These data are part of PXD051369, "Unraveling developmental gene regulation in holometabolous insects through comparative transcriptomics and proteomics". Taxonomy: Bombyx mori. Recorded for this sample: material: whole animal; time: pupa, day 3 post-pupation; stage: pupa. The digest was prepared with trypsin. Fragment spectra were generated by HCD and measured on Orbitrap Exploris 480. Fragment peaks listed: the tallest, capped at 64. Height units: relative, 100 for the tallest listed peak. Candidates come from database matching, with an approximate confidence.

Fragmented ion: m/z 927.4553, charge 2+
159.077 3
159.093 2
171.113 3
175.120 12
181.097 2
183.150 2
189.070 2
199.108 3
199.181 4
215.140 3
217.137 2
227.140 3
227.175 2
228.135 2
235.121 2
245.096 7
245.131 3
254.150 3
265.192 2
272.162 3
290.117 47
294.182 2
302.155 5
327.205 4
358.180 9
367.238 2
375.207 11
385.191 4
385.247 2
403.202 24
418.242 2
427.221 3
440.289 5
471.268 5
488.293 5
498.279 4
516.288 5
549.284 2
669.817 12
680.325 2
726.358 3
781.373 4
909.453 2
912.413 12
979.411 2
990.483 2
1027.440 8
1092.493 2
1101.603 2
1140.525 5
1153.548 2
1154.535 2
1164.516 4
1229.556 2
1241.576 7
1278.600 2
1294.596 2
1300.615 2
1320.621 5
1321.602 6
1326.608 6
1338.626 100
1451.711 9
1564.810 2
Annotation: 175.12 = y1 +R, 418.24 = y3 +KD, 549.28 = y4 +M, 680.33 = y5 +M, 781.37 = y6 +T, 912.41 = y7 +M, 1027.44 = y8 +D, 1140.53 = y9 +L, 1241.58 = y10 +T, 1338.63 = y11 +P, 669.82 = y11++, 1451.71 = y12 +L, 726.36 = y12++, 159.08 = b2 +TG, 290.12 = b3 +M, 403.20 = b4 +L, 516.29 = b5 +L, 1320.62 = y11-H2O, 1321.60 = y11-NH3, 385.19 = b4-H2O, 498.28 = b5-H2O, 375.21 = a4, 488.29 = a5, 171.11 = int(PT-CO), 181.10 = int(PT-H2O), 189.07 = int(GM), 199.11 = int(PT), 199.18 = int(LL-CO), 215.14 = int(TL), 217.14 = int(ML-CO), 227.18 = int(LL), 245.13 = int(ML), 302.16 = int(GML), 427.22 = int(PTLD)
Assignment: TGMLLPTLDMTMMKDR 0.99
PTMs: none | Formula: C77H136N20O24S4 | Calculated mass: 1852.8919 Da | Precursor mass error: +2.2 ppm | Bond coverage: 13 of 15 | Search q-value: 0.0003 | Residues the ladder does not order: T1-G2, K14-D15